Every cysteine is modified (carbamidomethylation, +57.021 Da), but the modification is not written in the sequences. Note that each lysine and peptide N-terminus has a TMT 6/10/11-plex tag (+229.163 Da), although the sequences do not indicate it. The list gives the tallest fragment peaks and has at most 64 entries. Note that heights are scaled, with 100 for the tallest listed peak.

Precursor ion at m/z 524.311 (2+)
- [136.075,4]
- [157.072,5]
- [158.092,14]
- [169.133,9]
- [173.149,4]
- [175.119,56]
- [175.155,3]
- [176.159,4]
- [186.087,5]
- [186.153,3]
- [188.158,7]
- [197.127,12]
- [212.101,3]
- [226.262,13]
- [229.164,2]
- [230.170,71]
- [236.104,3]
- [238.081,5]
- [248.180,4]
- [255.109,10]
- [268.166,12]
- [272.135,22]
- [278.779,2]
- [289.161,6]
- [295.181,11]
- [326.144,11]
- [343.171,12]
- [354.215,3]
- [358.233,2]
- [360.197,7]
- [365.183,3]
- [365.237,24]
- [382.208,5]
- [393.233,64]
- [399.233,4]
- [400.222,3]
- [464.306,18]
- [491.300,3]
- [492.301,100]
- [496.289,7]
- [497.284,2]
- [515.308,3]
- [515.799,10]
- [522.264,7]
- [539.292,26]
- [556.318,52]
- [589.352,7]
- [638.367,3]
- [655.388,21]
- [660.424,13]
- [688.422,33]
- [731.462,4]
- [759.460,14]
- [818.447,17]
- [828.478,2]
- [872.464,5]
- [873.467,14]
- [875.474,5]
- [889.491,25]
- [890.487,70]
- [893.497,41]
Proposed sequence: YVPVANR (confidence 0.99)
Modified residues: only the fixed ones
Explained intensity: 67%
From protein: GPI-N-acetylgalactosamine transferase PGAP4 (PGAP4, Q9BRR3)
Residues: 161-167
Matched peaks:
- [136.075,4] <Y immonium>
- [157.072,5] <unknown>
- [158.092,14] <y1-NH3>
- [169.133,9] <internal-VP-CO>
- [173.149,4] <unknown>
- [175.119,56] <y1>
- [175.155,3] <unknown>
- [176.159,4] <unknown>
- [186.087,5] <internal-AN>
- [186.153,3] <unknown>
- [188.158,7] <unknown>
- [197.127,12] <internal-VP>
- [212.101,3] <unknown>
- [226.262,13] <unknown>
- [229.164,2] <unknown>
- [230.170,71] <intact tag>
- [236.104,3] <unknown>
- [238.081,5] <unknown>
- [248.180,4] <unknown>
- [255.109,10] <unknown>
- [268.166,12] <internal-PVA>
- [272.135,22] <y2-NH3>
- [278.779,2] <unknown>
- [289.161,6] <y2>
- [295.181,11] <unknown>
- [326.144,11] <unknown>
- [343.171,12] <y3-NH3>
- [354.215,3] <unknown>
- [358.233,2] <unknown>
- [360.197,7] <y3>
- [365.183,3] <unknown>
- [365.237,24] <a1>
- [382.208,5] <internal-PVAN>
- [393.233,64] <b1>
- [399.233,4] <unknown>
- [400.222,3] <unknown>
- [464.306,18] <a2>
- [491.300,3] <unknown>
- [492.301,100] <b2>
- [496.289,7] <unknown>
- [497.284,2] <unknown>
- [515.308,3] <p-H2O++>
- [515.799,10] <p-NH3++>
- [522.264,7] <unknown>
- [539.292,26] <y5-NH3>
- [556.318,52] <y5>
- [589.352,7] <b3>
- [638.367,3] <y6-NH3>
- [655.388,21] <y6>
- [660.424,13] <a4>
- [688.422,33] <b4>
- [731.462,4] <a5>
- [759.460,14] <b5>
- [818.447,17] <unknown>
- [828.478,2] <unknown>
- [872.464,5] <unknown>
- [873.467,14] <unknown>
- [875.474,5] <unknown>
- [889.491,25] <unknown>
- [890.487,70] <unknown>
- [893.497,41] <unknown>

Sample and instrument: The sample was prepared from Homo sapiens. Sample conditions: strain: SaOS-2; material: osteosarcoma cells; tmt mix: MST4 overexpression and empty vector control, three replicates each. The peptides come from proteins digested with trypsin. The instrument in this experiment was Orbitrap Fusion; ions were fragmented by HCD.